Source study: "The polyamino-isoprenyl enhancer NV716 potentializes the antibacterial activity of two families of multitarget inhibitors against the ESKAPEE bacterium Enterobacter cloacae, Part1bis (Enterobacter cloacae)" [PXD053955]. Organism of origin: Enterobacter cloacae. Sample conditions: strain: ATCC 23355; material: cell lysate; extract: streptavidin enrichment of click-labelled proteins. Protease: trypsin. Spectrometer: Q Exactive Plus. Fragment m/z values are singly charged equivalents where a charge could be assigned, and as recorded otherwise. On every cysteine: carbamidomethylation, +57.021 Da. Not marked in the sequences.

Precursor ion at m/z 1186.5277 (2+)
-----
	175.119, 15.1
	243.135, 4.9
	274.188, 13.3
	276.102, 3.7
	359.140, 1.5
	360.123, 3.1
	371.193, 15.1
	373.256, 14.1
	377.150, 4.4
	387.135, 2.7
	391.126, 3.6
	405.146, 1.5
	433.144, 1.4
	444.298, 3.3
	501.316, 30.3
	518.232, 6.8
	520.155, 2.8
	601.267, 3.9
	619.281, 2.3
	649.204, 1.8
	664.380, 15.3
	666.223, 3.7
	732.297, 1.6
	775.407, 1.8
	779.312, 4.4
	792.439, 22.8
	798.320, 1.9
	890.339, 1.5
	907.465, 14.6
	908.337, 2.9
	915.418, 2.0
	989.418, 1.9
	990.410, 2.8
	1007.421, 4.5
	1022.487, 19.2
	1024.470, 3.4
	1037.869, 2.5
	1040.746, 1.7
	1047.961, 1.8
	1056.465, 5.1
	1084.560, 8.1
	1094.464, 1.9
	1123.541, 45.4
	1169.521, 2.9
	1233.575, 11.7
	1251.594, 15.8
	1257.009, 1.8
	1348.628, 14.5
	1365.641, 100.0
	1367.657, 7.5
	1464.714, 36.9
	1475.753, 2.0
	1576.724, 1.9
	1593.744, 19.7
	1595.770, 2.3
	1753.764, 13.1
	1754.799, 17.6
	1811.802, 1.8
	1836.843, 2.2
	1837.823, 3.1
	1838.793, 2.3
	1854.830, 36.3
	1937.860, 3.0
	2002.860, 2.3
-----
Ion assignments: y12+ (1365.64), y10+ (1123.54), y13+ (1464.71), y16+ (1854.83), y5+ (501.32), y7+ (792.44), y14+ (1593.74), y9+ (1022.49), y11+ (1251.59), y6+ (664.38), y1+ (175.12), b3+ (371.19), y8+ (907.47), y12-NH3+ (1348.63), y3+ (373.26), y2+ (274.19), b4+ (518.23), y18-H2O++ (1056.47), b2+ (243.14), b8+ (1007.42), b6+ (779.31), internal QM[Oxidation]T (377.15), b5-H2O+ (601.27), internal QM[Oxidation] (276.10), internal TCE (391.13), y4+ (444.30), y16-NH3+ (1837.82), y17-CH4SO+ (1937.86), internal EQM[Oxidation]-H2O (387.14), b5+ (619.28), b8-H2O+ (989.42), y14-NH3+ (1576.72), y7-NH3+ (775.41), internal QM[Oxidation]T-H2O (359.14), b7-H2O+ (890.34), internal EQM[Oxidation] (405.15)
Candidate sequences:
#1 IEQM[Oxidation]TCEVNQTDDQYGAVVR - almost certain, 99%
Calculated mass: 2371.0420 Da; Error: -0.5 ppm; Matched intensity: 82%; Bond coverage: 18 of 19; Taxon: Enterobacter cloacae; Measured neutral mass: 2371.041 Da; Residues the ladder does not order: I1-E2